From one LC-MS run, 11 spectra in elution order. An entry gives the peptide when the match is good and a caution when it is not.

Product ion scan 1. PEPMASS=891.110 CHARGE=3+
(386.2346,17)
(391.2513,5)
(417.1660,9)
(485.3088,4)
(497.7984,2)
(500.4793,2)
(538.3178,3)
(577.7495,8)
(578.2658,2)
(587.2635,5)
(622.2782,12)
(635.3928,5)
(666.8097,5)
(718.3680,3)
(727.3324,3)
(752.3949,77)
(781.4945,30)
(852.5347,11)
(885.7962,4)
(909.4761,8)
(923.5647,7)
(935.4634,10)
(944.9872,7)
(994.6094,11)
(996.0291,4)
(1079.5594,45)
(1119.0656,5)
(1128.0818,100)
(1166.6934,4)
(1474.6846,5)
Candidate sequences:
1) AEDTPPATASSDSSSTTAAAAPAKVPAAK (confidence 0.90)
Matched intensity: 60%
Cleavages seen: 10 of 28
Precursor neutral mass: 2670.308 Da
Cleavage: one end was not made by the enzyme
Explained peaks: y5 = 485.3088, y8 = 781.4945, y8^2 = 391.2513, y9 = 852.5347, y10 = 923.5647, y11 = 994.6094, y13 = 1166.6934, y20^2 = 909.4761, y21^2 = 944.9872, y24^2 = 1079.5594, y25^2 = 1128.0818, b4 = 417.1660, y25-H2O^2 = 1119.0656

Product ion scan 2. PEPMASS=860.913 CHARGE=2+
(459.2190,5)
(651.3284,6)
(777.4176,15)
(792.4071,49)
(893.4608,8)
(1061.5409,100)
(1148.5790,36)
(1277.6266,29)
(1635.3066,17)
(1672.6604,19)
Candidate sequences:
1) LNTDESPATP(ox)GQYGVR (confidence 0.35)
Precursor neutral mass: 1719.811 Da
Explained peaks: y7 = 792.4071, y8 = 893.4608, y10 = 1061.5409, y11 = 1148.5790, y12 = 1277.6266

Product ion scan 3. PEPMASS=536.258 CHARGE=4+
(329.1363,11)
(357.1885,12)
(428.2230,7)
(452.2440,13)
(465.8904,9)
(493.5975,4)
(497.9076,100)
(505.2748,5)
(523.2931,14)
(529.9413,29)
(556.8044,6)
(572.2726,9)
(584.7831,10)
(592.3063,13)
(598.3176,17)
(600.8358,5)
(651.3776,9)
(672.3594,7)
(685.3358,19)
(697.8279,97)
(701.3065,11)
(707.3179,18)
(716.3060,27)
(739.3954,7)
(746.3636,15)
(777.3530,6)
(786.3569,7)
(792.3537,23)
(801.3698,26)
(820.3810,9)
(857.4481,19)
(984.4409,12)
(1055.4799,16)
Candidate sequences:
1) AGAEVIGISGDDSASHKAFASK and an aluminium ion in place of three protons (+23.958 Da), position not fixed by the fragments (confidence 0.40)
Precursor neutral mass: 2141.003 Da
Explained peaks: y4 = 452.2440, y5 = 523.2931, y6 = 651.3776, y14^2 = 716.3060, y16^2 = 801.3698, y17^3 = 572.2726, b7 = 598.3176, y5-H2O = 505.2748, y8-H2O = 857.4481, y16-H2O^2 = 792.3537

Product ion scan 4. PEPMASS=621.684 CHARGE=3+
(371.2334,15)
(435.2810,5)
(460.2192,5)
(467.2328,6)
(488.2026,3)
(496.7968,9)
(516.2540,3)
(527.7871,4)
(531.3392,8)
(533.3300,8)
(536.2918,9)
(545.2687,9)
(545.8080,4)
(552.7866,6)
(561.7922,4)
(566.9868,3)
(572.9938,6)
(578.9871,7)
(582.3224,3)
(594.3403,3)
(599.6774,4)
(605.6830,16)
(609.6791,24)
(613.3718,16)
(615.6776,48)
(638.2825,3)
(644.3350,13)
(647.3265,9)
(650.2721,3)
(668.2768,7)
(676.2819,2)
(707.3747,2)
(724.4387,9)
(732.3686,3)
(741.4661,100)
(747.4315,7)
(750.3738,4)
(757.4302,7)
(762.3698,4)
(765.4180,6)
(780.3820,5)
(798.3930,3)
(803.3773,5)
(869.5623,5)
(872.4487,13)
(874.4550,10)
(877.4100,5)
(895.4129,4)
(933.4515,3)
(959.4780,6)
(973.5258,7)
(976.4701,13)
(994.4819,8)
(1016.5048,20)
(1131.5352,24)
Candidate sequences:
1) ESAKDIINVKPLIDRK and an aluminium ion in place of three protons (+23.958 Da), position not fixed by the fragments (confidence 0.40)
Precursor neutral mass: 1862.030 Da
Explained peaks: y6 = 741.4661, y6^2 = 371.2334, y7 = 869.5623, y7^2 = 435.2810, b6 = 668.2768, b8 = 895.4129, b9 = 994.4819, b10^2 = 561.7922, y6-NH3 = 724.4387, y9-NH3^2 = 533.3300, b6-H2O = 650.2721, b8-H2O = 877.4100, b9-H2O = 976.4701, b10-H2O^2 = 552.7866, prec-H2O^3 = 615.6776

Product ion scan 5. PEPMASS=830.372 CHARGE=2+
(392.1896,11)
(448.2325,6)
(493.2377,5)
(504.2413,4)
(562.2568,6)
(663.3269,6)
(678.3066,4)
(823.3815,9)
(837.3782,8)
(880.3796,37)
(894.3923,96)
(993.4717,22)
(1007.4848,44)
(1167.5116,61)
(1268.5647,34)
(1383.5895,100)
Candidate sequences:
1) IYDTC(cam)IGC(cam)TQC(cam)VR(me) (confidence 0.85)
Matched intensity: 84%
Cleavages seen: 7 of 12
Protein's organism: Arabidopsis thaliana
Precursor neutral mass: 1658.729 Da
Explained peaks: y3 = 448.2325, y6 = 837.3782, y7 = 894.3923, y8 = 1007.4848, y8^2 = 504.2413, y9 = 1167.5116, y10 = 1268.5647, y11 = 1383.5895, b3 = 392.1896, b4 = 493.2377, b7 = 823.3815

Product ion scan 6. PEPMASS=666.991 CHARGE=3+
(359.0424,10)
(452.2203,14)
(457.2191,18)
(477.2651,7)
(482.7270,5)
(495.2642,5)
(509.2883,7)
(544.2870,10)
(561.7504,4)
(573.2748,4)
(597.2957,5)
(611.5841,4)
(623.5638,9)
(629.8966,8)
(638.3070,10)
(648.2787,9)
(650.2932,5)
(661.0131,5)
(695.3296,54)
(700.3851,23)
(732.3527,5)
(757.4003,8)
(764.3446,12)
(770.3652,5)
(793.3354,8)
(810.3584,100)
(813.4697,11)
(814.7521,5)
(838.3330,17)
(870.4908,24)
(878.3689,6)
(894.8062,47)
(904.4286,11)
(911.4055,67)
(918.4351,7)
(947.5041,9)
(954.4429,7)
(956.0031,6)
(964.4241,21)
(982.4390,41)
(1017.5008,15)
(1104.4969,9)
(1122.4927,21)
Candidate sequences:
1) KHLYSAIGM(ox)ATN(deam)GWYNR (confidence 0.99)
Matched intensity: 60%
Cleavages seen: 9 of 16
Protein's organism: Arabidopsis thaliana
Precursor neutral mass: 1997.951 Da
Explained peaks: y3 = 452.2203, y4 = 638.3070, y5 = 695.3296, y6 = 810.3584, y7 = 911.4055, y8 = 982.4390, y11^2 = 650.2932, b6 = 700.3851, b7 = 813.4697, b8 = 870.4908, b9 = 1017.5008, y6-NH3 = 793.3354, y8-H2O = 964.4241, y8-H2O^2 = 482.7270, b16-NH3^2 = 904.4286

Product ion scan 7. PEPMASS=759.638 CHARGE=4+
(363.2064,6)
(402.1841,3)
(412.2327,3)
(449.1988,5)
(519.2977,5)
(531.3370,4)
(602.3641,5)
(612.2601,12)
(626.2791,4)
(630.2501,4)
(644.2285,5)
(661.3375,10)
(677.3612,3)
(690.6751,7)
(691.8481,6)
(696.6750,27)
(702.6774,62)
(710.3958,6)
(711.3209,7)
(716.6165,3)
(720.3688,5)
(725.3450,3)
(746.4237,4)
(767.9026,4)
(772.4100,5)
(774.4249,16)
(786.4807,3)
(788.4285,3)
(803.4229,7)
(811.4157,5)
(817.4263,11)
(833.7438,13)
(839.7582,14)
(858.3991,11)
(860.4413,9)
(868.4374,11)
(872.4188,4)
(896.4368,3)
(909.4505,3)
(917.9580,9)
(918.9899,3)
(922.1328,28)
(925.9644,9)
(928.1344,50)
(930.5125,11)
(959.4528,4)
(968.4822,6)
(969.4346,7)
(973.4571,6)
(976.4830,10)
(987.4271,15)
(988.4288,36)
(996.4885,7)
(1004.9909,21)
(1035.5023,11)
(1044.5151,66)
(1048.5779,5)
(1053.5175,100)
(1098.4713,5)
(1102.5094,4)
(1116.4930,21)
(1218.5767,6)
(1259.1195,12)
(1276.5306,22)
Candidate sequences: unassigned
Precursor neutral mass: 3034.523 Da

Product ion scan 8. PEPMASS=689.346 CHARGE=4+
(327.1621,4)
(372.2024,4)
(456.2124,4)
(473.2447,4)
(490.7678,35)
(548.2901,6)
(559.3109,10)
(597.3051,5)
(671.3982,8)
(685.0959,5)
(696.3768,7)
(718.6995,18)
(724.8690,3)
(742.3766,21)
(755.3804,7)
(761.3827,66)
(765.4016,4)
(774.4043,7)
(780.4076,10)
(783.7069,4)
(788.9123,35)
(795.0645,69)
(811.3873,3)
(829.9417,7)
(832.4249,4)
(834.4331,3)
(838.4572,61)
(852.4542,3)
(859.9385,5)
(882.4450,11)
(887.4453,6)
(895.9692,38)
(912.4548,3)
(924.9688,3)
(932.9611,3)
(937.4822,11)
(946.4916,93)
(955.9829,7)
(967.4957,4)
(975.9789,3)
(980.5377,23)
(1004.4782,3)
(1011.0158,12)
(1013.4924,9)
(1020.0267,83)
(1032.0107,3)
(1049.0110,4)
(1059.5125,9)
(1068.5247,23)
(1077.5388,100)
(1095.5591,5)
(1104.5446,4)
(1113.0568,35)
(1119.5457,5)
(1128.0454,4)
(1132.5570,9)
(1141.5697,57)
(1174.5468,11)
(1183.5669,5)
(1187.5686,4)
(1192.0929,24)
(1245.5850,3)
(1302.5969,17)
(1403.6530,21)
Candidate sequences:
1) GSNITGADFTDVPLRDDQRVYLC(pam)K (confidence 0.65)
Precursor neutral mass: 2753.355 Da
Explained peaks: y4 = 597.3051, y5 = 696.3768, y7 = 980.5377, y7^2 = 490.7678, y8 = 1095.5591, y8^2 = 548.2901, y12^2 = 788.9123, y13^2 = 838.4572, y13^3 = 559.3109, y14^2 = 895.9692, y15^2 = 946.4916, y16^2 = 1020.0267, y17^2 = 1077.5388, y17^3 = 718.6995, y18^2 = 1113.0568, y18^3 = 742.3766, y19^2 = 1141.5697, y19^3 = 761.3827, y20^2 = 1192.0929, y20^3 = 795.0645, y12-NH3^2 = 780.4076, y13-NH3^2 = 829.9417, y14-NH3^2 = 887.4453, y15-H2O^2 = 937.4822, y16-H2O^2 = 1011.0158, y17-H2O^2 = 1068.5247, y18-NH3^2 = 1104.5446, y19-H2O^2 = 1132.5570, y20-NH3^2 = 1183.5669, b5-NH3 = 456.2124, prec-NH3^4 = 685.0959

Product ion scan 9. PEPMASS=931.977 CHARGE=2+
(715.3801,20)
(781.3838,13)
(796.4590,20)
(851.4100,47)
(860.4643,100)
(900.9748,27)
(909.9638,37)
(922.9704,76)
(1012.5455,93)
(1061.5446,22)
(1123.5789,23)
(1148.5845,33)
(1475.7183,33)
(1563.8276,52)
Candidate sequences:
1) (fo)-DRFYIQPLSPTEAAAR (confidence 0.40)
Precursor neutral mass: 1861.939 Da
Explained peaks: y7 = 715.3801, y10 = 1012.5455, y14 = 1563.8276, y15^2 = 860.4643, b6 = 851.4100, b8 = 1061.5446, b9 = 1148.5845, b12 = 1475.7183, y11-NH3 = 1123.5789, prec-H2O^2 = 922.9704

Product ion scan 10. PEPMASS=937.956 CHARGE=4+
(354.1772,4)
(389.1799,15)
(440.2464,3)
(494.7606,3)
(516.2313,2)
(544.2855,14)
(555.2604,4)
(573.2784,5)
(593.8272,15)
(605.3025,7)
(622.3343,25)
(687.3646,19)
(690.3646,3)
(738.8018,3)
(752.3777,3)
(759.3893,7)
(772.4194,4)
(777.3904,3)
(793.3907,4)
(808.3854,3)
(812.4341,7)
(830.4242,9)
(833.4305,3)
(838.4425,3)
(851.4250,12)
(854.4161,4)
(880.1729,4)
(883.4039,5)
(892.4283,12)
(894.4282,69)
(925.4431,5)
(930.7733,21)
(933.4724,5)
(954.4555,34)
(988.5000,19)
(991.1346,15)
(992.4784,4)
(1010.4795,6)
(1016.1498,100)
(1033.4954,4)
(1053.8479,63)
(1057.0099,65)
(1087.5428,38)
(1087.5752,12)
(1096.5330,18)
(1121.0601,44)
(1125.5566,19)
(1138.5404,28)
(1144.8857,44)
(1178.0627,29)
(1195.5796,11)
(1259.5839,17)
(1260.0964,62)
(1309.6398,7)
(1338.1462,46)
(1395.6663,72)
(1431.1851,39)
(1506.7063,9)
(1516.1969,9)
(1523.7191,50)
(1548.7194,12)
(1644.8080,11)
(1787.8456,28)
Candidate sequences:
1) AFVGNTIGQAN(deam)GVYDKPLDLRFC(cam)DYTNDQTNLK (confidence 0.90)
Matched intensity: 65%
Cleavages seen: 14 of 32
Precursor neutral mass: 3747.795 Da
Explained peaks: y8 = 933.4724, y9 = 1096.5330, y14 = 1787.8456, y14^2 = 894.4282, y17^2 = 1057.0099, y18^2 = 1121.0601, y20^2 = 1260.0964, y21^2 = 1309.6398, y22^2 = 1338.1462, y22^3 = 892.4283, y23^2 = 1395.6663, y23^3 = 930.7733, y24^2 = 1431.1851, y24^3 = 954.4555, y26^2 = 1523.7191, y26^3 = 1016.1498, y27^3 = 1053.8479, y28^3 = 1087.5428, y29^3 = 1125.5566, b6-NH3 = 573.2784

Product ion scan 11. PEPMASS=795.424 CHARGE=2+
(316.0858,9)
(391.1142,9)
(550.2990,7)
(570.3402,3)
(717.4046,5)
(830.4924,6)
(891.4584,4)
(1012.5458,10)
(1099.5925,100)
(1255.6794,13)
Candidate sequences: unidentified
Precursor neutral mass: 1588.833 Da

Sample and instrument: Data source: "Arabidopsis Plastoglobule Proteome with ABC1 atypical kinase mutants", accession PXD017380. Derived from Arabidopsis thaliana. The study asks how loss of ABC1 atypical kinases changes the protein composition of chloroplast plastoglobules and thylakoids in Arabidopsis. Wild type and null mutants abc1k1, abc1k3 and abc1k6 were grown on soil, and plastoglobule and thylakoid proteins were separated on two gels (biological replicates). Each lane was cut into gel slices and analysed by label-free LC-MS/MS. Thylakoids pelleted from leaf homogenate; plastoglobules released by sonication and floated on sucrose, lyophilized; SDS-PAGE, lanes cut into 7 or 9 slices, in-gel trypsin digestion; label-free nano-LC-MS/MS on Q Exactive. Conditions of this sample: strain: Col-0; time: 2.5 weeks growth; medium: soil, 16 hour photoperiod. Proteolysis was carried out with trypsin. MS used: Q Exactive.